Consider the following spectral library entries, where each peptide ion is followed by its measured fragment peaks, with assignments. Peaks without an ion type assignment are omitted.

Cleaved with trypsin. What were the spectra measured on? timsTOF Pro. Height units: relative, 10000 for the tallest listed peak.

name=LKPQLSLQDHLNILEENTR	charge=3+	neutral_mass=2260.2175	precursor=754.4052
Product m/z           I  Annotation
    242.183        1305          b2
    519.244         912          y4
    668.336         881   y11-H2O++
    674.011        4153      y17+++
    674.345        6787 y17+++ isotope
    677.331         624       y11++
    716.711        1570      y18+++
    741.367         778       y12++
    744.360         421      y6-NH3
    748.404         372 parent-H2O+++
    748.723         375 parent-NH3+++
    761.372        2037          y6
    874.447         537          y7
    897.965        1744       y15++
    961.991         498       y16++
    988.501         347          y8
   1010.516        6953       y17++
   1011.017       10000 y17++ isotope
   1101.573         596          y9
Chance of being right: 0.99

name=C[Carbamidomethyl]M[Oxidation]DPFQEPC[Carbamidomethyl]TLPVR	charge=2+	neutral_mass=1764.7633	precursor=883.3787
Product m/z           I  Annotation
    274.182        1458          y2
    308.069        1535          b2
    371.236       10000          y3
    423.095        7046          b3
    520.149        1561          b4
    585.366        2645          y5
    667.206        1858          b5
    672.333        1407       y11++
    729.839        1948       y12++
    778.250        2581      b6-NH3
    795.273        5044          b6
    842.447        9029          y7
    874.861        1922 parent-NH3++
    907.297        2658      b7-NH3
    924.307        1974          b7
    971.492        7535          y8
Chance of being right: 0.99